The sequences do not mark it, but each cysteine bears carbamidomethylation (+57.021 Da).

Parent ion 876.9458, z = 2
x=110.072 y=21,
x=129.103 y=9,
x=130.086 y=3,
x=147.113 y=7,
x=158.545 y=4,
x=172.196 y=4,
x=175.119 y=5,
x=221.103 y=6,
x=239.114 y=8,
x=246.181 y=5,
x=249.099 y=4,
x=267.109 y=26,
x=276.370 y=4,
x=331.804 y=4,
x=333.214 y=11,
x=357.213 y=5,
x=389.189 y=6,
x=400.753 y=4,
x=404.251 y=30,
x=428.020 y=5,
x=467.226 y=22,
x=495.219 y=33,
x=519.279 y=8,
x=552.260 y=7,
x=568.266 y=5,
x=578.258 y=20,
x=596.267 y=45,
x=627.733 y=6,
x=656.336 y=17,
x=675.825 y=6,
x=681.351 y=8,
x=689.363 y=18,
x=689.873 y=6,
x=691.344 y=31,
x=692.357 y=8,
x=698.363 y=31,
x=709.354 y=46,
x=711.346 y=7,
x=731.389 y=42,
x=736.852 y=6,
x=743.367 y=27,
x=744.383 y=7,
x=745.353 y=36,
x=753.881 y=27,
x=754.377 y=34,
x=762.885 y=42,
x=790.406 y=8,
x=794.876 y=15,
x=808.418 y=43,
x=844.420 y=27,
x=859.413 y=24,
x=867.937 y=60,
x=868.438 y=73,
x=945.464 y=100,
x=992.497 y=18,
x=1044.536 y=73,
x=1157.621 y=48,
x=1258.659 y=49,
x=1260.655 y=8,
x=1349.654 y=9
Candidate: LDEHTLVTTSHDASVK, 0.99
Molecular formula: C74H121N21O28 | Mass error: +4.6 ppm | Intensity explained: 86% | Bond coverage: 14 of 15 | Neutral mass: 1751.877 Da | Order taken from the database: L1-D2
Annotated peaks: 110.072 imm(H) | 129.103 y1-H2O | 130.086 y1-NH3 | 147.113 y1 | 221.103 int(HT-H2O) | 239.114 int(HT) | 246.181 y2 | 249.099 int(EH-H2O) | 267.109 int(EH) | 333.214 y3 | 404.251 y4 | 467.226 a4 | 495.219 b4 | 519.279 y5 | 578.258 b5-H2O | 596.267 b5 | 656.336 y6 | 689.363 y13-H2O++ | 691.344 b6-H2O | 698.363 y13++ | 709.354 b6 | 743.367 y7 | 745.353 b14-H2O++ | 753.881 y14-H2O++ | 754.377 y14-NH3++ | 762.885 y14++ | 790.406 b7-H2O | 794.876 b15-H2O++ | 808.418 b7 | 844.420 y8 | 867.937 parent-H2O++ | 868.438 parent-NH3++ | 945.464 y9 | 992.497 b9-H2O | 1044.536 y10 | 1157.621 y11 | 1258.659 y12 | 1349.654 b12

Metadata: Material from Homo sapiens was analysed. These are HCD spectra.